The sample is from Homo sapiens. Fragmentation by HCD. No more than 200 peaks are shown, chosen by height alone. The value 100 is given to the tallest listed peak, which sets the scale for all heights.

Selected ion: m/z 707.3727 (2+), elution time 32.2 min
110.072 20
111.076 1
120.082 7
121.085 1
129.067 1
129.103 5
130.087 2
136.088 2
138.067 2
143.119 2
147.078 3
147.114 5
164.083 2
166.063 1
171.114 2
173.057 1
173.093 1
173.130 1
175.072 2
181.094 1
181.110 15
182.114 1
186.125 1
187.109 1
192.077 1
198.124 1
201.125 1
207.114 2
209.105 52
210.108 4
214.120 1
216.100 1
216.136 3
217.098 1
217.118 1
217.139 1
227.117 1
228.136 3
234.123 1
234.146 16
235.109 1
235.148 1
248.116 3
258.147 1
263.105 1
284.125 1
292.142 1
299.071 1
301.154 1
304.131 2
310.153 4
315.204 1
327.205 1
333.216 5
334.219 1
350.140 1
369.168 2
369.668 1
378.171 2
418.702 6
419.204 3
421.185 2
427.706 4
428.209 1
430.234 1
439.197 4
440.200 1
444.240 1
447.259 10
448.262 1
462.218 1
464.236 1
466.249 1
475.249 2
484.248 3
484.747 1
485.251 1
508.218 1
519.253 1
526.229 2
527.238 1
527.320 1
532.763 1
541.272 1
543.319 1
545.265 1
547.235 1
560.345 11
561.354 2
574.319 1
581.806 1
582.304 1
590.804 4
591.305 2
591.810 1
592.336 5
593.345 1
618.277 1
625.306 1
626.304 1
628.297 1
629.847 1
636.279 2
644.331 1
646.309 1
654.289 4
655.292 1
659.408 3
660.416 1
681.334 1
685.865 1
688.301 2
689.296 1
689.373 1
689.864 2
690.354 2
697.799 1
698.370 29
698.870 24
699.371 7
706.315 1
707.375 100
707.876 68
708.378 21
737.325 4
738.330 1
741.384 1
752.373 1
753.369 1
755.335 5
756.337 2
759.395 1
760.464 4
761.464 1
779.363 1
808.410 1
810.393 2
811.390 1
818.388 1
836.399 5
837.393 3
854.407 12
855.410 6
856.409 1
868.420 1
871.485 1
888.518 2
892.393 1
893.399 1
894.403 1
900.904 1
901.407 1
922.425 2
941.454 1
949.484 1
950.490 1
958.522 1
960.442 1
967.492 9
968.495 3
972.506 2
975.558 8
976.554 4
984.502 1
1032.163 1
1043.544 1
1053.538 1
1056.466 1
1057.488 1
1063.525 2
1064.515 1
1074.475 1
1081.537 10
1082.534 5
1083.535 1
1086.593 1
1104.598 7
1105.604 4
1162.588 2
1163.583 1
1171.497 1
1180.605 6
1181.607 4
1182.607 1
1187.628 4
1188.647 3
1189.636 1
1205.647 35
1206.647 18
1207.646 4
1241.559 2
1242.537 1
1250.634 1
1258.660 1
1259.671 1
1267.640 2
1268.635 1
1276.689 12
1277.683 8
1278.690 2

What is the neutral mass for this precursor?
1412.731 Da, from (m/z − 1.00728) × 2.

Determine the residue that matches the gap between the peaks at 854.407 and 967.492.
Gap 113.085: leucine or isoleucine (L/I), residue mass 113.084.

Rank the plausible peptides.
HATESQTVLNVSK, 99%

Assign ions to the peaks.
110.07 -> immonium H | 111.08 -> immonium H isotope | 129.10 -> y1-H2O | 130.09 -> y1-NH3 | 147.11 -> y1 | 173.09 -> int. AT | 173.13 -> int. TV-CO | 181.11 -> a2 | 182.11 -> a2 isotope | 186.13 -> int. NV-CO | 187.11 -> int. VS | 201.13 -> int. TV | 209.11 -> b2 | 210.11 -> b2 isotope | 214.12 -> int. NV | 216.10 -> int. SQ | 216.14 -> y2-H2O | 217.12 -> y2-NH3 | 217.14 -> y2-H2O isotope | 228.14 -> int. LN | 234.15 -> y2 | 235.15 -> y2 isotope | 292.14 -> b3-H2O | 301.15 -> int. NVS | 310.15 -> b3 | 315.20 -> y3-H2O | 327.21 -> int. VLN | 333.22 -> y3 | 334.22 -> y3 isotope | 369.17 -> b7-H2O^2 | 369.67 -> b7-H2O^2 isotope | 378.17 -> b7^2 | 418.70 -> b8-H2O^2 | 419.20 -> b8-H2O^2 isotope | 421.19 -> b4-H2O | 427.71 -> b8^2 | 428.21 -> b8^2 isotope | 430.23 -> y4-NH3 | 439.20 -> b4 | 440.20 -> b4 isotope | 447.26 -> y4 | 448.26 -> y4 isotope | 475.25 -> b9-H2O^2 | 484.25 -> b9^2 | 484.75 -> b9^2 isotope | 485.25 -> b9^2 2nd isotope | 508.22 -> b5-H2O | 526.23 -> b5 | 532.76 -> b10-NH3^2 | 541.27 -> b10^2 | 543.32 -> y5-NH3 | 560.35 -> y5 | 581.81 -> b11-H2O^2 | 582.30 -> b11-H2O^2 isotope | 590.80 -> b11^2 | 591.31 -> b11^2 isotope | 591.81 -> b11^2 2nd isotope | 636.28 -> b6-H2O | 654.29 -> b6 | 655.29 -> b6 isotope | 659.41 -> y6 | 660.42 -> y6 isotope | 698.37 -> prec-H2O^2 | 698.87 -> prec-H2O^2 isotope | 699.37 -> prec-H2O^2 2nd isotope | 707.38 -> prec^2 | 707.88 -> prec^2 isotope | 708.38 -> prec^2 2nd isotope | 737.33 -> b7-H2O | 738.33 -> b7-H2O isotope | 755.34 -> b7 | 756.34 -> b7 isotope | 760.46 -> y7 | 761.46 -> y7 isotope | 836.40 -> b8-H2O | 854.41 -> b8 | 855.41 -> b8 isotope | 856.41 -> b8 2nd isotope | 888.52 -> y8 | 949.48 -> b9-H2O | 950.49 -> b9-H2O isotope | 958.52 -> y9-NH3 | 967.49 -> b9 | 968.50 -> b9 isotope | 975.56 -> y9 | 976.55 -> y9 isotope | 1053.54 -> a10 | 1063.53 -> b10-H2O | 1064.52 -> b10-NH3 | 1081.54 -> b10 | 1082.53 -> b10 isotope | 1083.54 -> b10 2nd isotope | 1086.59 -> y10-H2O | 1104.60 -> y10 | 1105.60 -> y10 isotope | 1162.59 -> b11-H2O | 1163.58 -> b11-H2O isotope | 1180.61 -> b11 | 1181.61 -> b11 isotope | 1182.61 -> b11 2nd isotope | 1187.63 -> y11-H2O | 1205.65 -> y11 | 1206.65 -> y11 isotope | 1207.65 -> y11 2nd isotope | 1267.64 -> b12 | 1268.64 -> b12 isotope | 1276.69 -> y12 | 1277.68 -> y12 isotope | 1278.69 -> y12 2nd isotope

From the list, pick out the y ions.
y1, y2, y3, y4, y5, y6, y7, y8, y9, y10, y11 and y12.

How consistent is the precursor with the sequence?
Referenced to the computed m/z of 707.3703, the error is +3.5 ppm.

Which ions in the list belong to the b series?
b2, b3, b4, b5, b6, b7, b8, b9, b10, b11 and b12.